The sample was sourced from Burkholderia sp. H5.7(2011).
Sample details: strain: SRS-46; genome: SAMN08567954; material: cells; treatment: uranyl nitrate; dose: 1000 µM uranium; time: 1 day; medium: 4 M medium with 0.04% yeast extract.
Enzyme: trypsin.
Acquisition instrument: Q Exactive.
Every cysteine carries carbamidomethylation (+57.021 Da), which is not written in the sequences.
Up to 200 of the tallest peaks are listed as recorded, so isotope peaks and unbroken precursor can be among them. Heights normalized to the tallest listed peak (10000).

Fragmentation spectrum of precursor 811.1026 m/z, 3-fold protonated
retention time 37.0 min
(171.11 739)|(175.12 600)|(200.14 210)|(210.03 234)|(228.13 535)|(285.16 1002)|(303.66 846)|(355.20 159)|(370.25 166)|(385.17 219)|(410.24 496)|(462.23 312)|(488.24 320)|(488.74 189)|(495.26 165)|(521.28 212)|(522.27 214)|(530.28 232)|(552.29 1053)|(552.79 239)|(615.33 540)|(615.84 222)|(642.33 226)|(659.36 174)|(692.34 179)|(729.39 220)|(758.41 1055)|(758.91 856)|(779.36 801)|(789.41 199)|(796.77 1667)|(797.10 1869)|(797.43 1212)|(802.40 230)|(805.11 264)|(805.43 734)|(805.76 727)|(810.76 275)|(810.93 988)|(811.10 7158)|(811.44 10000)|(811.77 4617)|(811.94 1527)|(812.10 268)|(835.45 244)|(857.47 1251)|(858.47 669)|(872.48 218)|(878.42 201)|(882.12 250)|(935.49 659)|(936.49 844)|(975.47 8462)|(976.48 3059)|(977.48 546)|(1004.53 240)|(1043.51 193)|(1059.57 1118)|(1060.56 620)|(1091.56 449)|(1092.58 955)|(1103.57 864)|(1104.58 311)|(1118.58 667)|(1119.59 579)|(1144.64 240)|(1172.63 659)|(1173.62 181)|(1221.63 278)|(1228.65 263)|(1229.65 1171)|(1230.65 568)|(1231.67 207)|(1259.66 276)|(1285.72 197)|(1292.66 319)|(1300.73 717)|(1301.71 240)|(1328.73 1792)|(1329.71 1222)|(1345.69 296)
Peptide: K(carb)IRFPETSGIGVKPVSTEGTER
Estimated probability: 35%
Close rivals: anything else 65%
Marked peaks: 811.44 prec+++ isotope, 975.47 y(9), 811.10 prec+++, 811.77 prec+++ 2nd isotope, 976.48 y(9) isotope, 1328.73 b(12), 1229.65 b(11), 1059.57 b(9), 552.29 y(10)++, 1103.57 y(10), 779.36 y(7), 171.11 internal GI, 805.43 prec-NH3+++, 805.76 prec-NH3+++ isotope, 1300.73 a(12), 1172.63 b(10), 175.12 y(1), 1230.65 b(11) isotope, 977.48 y(9) 2nd isotope, 615.33 b(11)++, 228.13 internal GIG, 488.24 y(9)++, 462.23 y(4), 1104.58 y(10) isotope, 1259.66 y(12), 812.10 prec+++ 3rd isotope, 805.11 prec-H2O+++, 552.79 y(10)++ isotope, 530.28 b(9)++, 615.84 b(11)++ isotope, 521.28 b(9)-H2O++, 878.42 y(8), 488.74 y(9)++ isotope, 1173.62 b(10) isotope